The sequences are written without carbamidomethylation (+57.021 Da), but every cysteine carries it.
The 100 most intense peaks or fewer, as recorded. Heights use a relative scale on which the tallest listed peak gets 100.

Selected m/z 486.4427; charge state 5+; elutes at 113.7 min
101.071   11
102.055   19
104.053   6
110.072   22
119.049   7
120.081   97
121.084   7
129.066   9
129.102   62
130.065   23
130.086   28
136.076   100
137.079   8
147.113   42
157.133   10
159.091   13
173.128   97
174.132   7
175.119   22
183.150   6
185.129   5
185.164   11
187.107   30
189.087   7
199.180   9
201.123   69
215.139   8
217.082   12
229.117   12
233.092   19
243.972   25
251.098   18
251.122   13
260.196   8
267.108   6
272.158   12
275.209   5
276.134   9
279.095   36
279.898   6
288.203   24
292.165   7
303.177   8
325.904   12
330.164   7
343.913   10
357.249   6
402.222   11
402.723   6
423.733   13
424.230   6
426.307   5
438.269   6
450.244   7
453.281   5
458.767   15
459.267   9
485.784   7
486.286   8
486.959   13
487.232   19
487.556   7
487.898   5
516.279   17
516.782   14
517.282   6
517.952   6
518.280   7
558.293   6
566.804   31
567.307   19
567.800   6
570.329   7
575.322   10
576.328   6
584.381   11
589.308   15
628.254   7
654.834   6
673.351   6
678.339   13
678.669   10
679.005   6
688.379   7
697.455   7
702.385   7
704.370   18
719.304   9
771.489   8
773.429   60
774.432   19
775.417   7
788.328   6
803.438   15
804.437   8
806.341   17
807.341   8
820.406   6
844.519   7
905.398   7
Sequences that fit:
1. YDVGGGERFDSLTDLVEHYKK [high]
Modifications: none
Chemical formula: C108H162N28O36
Error: +2.7 ppm
Intensity explained: 42%
From protein: Tyrosine-protein phosphatase non-receptor type 11 (PTPN11, Q06124)
Residues: 179-199
Organism: Homo sapiens
Measured neutral mass: 2427.177 Da
Residues the ladder does not order: Y1-D2, V3-L12
Peak annotations:
147.11 → y1 +K
275.21 → y2 +K
438.27 → y3 +Y
575.32 → y4 +H
704.37 → y5 +E
803.44 → y6 +V
402.22 → y6++
458.77 → y7++ +L
516.28 → y8++ +D
566.80 → y9++ +T
279.10 → b2 +YD
129.10 → y1-H2O
130.09 → y1-NH3
558.29 → y4-NH3
450.24 → y7-NH3++
251.10 → a2
330.16 → int(LTD)
102.06 → E immonium
110.07 → H immonium
120.08 → F immonium
136.08 → Y immonium
121.08 → F immonium M+1
137.08 → Y immonium M+1
402.72 → y6++ M+1
459.27 → y7++ M+1
516.78 → y8++ M+1
517.28 → y8++ M+2
567.31 → y9++ M+1
576.33 → y4 M+1
804.44 → y6 M+1

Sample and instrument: In terms of species, the sample is from Homo sapiens. The sample: strain: primary erythroid progenitor (CFU-E) cells; material: whole cell lysate; clinical group: healthy donor; treatment: unstimulated, growth factor deprived; method: label-free LC-MS/MS, Q Exactive. Digestion: trypsin. Fragmentation | HCD.